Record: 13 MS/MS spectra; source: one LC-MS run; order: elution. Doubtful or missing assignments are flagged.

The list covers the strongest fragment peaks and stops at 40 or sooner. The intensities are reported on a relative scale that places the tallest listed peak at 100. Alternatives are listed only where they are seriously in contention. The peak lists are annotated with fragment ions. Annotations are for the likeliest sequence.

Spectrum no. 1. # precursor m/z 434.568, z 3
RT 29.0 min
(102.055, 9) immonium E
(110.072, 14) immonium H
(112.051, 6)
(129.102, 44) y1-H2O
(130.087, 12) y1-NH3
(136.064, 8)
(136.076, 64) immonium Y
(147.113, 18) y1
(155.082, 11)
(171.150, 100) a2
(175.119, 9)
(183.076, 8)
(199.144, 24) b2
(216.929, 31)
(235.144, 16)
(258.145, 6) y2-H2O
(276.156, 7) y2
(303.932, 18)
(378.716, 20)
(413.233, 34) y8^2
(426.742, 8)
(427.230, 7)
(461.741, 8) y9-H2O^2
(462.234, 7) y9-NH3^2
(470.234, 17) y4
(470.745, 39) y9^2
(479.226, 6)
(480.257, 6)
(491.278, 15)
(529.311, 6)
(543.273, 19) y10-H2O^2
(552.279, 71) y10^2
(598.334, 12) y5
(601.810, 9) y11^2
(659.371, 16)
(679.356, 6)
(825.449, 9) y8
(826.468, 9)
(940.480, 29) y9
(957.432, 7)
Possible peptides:
1. VVYN[Deamidated]GGIKGHEK, probability 99%

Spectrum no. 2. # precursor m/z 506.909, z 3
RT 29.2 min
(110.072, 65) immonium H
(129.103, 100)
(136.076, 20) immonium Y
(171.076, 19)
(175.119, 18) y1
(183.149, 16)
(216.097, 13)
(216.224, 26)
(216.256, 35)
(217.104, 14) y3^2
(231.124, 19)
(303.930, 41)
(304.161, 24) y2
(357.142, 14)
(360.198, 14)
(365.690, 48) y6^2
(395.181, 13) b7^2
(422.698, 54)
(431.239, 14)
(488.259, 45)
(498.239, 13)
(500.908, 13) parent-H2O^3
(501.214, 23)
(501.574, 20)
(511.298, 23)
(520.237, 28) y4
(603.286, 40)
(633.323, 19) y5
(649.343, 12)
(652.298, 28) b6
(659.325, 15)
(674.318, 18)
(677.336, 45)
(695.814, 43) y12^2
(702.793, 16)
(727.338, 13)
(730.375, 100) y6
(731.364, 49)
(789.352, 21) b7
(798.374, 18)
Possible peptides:
1. KSSYEGHPLSEER, probability 99%

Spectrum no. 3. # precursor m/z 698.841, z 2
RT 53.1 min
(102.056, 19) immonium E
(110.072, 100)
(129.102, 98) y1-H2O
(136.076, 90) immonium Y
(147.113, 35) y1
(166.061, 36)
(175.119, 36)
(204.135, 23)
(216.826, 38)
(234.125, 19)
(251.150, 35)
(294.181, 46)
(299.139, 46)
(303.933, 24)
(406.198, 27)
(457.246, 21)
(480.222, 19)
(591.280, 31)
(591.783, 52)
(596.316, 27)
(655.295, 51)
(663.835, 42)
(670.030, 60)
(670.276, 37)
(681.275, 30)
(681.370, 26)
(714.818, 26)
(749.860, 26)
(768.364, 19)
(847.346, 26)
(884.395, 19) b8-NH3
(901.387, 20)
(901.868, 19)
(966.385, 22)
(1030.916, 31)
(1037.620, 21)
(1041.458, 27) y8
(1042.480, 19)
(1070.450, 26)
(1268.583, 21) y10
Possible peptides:
1. KNISEAEEWYK, probability 60%

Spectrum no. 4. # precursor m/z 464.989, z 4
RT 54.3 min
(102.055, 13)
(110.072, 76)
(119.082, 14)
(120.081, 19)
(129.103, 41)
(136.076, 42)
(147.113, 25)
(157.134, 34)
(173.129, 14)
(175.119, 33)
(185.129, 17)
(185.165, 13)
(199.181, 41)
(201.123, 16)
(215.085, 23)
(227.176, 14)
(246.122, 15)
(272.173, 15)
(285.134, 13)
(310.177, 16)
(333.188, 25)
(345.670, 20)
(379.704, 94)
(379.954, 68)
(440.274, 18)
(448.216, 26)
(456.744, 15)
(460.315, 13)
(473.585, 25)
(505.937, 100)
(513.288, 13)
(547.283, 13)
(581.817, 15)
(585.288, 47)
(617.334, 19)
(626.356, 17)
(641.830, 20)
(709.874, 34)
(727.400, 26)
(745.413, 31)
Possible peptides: unknown

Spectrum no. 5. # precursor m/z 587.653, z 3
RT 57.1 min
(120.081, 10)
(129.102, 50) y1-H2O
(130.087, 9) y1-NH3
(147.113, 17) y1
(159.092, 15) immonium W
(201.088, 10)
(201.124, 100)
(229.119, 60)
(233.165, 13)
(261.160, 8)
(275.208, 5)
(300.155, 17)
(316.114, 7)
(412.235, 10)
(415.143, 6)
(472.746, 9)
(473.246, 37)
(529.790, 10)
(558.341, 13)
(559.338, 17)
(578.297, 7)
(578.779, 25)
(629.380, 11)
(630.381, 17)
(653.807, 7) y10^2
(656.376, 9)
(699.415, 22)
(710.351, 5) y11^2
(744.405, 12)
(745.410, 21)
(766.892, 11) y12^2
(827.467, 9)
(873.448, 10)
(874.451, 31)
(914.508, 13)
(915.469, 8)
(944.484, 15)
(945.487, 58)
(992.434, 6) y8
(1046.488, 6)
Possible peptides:
1. KVIIWKEENGTWEK at M+1, probability 90%

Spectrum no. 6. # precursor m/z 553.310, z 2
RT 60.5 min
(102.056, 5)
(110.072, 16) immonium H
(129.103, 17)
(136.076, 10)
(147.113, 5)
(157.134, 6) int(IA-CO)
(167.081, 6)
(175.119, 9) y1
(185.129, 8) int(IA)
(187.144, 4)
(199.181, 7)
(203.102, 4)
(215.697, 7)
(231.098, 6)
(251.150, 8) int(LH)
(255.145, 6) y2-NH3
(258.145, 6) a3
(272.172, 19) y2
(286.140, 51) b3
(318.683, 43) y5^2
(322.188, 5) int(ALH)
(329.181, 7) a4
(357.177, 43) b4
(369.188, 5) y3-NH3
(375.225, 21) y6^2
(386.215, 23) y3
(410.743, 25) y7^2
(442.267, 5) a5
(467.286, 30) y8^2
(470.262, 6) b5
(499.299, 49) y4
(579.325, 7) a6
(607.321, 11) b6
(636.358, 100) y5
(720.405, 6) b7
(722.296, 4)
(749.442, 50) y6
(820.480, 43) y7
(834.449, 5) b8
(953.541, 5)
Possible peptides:
1. GDIALHLNPR, probability 99%

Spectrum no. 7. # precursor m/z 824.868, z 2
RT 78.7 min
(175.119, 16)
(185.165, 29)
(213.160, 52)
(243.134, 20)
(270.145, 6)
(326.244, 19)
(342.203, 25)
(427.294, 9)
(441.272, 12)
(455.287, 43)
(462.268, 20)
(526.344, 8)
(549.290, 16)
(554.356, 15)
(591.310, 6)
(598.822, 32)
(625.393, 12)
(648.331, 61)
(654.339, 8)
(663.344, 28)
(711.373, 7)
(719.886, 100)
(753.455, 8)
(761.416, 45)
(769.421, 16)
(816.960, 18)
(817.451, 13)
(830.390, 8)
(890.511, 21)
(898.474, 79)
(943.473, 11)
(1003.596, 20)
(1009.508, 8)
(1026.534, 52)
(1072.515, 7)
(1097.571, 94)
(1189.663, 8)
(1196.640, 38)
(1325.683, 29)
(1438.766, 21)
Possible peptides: unidentified

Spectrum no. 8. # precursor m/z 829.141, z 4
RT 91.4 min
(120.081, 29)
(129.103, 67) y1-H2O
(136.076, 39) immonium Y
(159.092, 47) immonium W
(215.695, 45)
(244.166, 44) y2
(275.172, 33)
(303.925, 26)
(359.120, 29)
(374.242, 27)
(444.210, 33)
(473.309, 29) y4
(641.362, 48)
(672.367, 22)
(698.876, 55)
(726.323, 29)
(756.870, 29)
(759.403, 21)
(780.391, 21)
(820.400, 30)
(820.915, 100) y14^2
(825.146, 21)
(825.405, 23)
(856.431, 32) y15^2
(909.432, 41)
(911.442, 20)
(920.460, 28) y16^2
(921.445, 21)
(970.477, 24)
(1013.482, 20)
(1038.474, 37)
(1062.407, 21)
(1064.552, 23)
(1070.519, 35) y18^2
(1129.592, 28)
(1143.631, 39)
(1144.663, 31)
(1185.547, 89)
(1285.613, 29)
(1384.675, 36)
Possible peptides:
1. VSDSC[Carbamidomethyl]NNGNLINWQALNYEDN[Deamidated]GYVVTKPK, probability 60%
2. VSDSC[Carbamidomethyl]NNGNLINWQALN[Deamidated]YEDNGYVVTKPK, probability 15%

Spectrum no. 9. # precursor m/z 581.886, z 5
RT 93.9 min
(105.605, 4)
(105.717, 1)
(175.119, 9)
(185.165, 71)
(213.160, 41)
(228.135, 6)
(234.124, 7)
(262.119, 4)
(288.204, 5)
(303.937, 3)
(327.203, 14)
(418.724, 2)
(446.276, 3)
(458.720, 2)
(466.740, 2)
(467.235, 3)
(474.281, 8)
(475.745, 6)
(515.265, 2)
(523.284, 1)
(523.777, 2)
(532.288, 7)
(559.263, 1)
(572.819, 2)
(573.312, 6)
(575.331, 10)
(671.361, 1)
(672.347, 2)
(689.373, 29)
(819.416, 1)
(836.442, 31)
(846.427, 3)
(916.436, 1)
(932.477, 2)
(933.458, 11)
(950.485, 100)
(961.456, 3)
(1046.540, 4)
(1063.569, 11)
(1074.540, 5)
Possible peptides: unidentified

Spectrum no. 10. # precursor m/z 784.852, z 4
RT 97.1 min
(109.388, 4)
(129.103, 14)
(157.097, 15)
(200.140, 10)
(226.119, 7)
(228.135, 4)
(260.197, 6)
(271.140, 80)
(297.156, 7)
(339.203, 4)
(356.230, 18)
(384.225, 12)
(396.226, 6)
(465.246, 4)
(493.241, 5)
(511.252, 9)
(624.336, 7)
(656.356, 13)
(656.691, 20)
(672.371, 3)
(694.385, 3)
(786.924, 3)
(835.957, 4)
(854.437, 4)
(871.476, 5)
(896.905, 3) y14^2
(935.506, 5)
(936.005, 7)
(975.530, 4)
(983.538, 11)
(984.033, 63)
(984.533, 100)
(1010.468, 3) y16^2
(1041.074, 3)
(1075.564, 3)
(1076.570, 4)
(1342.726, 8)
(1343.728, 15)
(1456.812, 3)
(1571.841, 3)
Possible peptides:
1. GRESDMPDEVNIDELLELDSEEERC[Carbamidomethyl]R at M+1, probability 40%

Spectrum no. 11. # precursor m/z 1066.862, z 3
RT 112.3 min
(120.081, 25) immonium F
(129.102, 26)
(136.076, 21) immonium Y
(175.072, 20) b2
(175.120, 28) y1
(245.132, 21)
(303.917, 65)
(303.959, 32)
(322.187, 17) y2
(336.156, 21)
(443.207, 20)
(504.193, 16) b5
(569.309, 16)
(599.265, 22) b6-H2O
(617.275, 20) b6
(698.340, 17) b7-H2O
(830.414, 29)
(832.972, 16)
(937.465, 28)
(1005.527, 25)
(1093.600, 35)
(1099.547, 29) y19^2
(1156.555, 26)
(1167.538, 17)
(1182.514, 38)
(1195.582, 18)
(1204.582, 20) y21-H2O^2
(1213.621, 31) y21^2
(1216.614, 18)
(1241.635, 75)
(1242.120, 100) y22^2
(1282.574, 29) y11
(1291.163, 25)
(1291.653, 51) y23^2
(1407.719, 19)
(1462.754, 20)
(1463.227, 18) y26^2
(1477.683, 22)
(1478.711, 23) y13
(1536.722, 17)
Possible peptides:
1. SSVDDLVGIDYSLLKDPVVSN[Deamidated]GNLDMEFR, probability 50%
2. SSVDDLVGIDYSLLKDPVVSNGNLDMEFR at M+1, probability 25%
3. SSVDDLVGIDYSLLKDPVVSNGN[Deamidated]LDMEFR, probability 15%

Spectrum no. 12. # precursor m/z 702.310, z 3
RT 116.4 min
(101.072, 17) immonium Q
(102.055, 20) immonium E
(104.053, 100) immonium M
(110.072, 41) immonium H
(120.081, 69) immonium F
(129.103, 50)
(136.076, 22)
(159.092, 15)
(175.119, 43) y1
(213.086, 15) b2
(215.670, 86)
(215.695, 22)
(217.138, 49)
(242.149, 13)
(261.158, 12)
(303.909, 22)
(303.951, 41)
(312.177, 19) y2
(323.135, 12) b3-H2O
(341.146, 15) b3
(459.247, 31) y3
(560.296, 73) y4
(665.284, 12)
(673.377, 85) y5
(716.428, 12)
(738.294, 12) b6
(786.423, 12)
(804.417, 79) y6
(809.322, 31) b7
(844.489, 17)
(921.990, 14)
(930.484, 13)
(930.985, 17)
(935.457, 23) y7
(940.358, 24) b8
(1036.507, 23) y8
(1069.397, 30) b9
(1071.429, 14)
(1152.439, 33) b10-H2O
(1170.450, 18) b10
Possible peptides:
1. [Formyl]-PSQMEHAMETMMLTFHR, probability 70%
2. PS[Formyl]QMEHAMETMMLTFHR, probability 10%

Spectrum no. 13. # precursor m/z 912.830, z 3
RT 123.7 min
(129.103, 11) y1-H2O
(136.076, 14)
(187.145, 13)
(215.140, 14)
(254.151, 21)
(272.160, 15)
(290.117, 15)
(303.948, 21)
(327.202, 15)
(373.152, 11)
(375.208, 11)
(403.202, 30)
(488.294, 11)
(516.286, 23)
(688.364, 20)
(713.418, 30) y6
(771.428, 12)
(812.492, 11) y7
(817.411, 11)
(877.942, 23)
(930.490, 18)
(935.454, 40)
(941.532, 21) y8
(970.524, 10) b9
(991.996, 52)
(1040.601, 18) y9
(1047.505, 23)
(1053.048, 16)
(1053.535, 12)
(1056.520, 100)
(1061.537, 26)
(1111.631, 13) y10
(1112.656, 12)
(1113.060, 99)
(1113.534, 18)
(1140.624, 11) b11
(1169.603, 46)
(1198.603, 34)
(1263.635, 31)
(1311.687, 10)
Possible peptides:
1. FGLAHLM[Oxidation]ALGLGPW[Dioxidation]LAVEVPDLIQK, probability 35%

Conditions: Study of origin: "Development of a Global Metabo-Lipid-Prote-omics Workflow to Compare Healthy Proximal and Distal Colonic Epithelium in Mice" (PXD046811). The biological material was derived from Mus musculus. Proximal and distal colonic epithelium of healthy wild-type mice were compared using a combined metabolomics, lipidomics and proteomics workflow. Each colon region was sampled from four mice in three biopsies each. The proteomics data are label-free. Conditions of this sample: genotype: wild type; health: healthy. Proteolysis: trypsin. MS2 spectra: HCD, acquired on Q Exactive HF-X.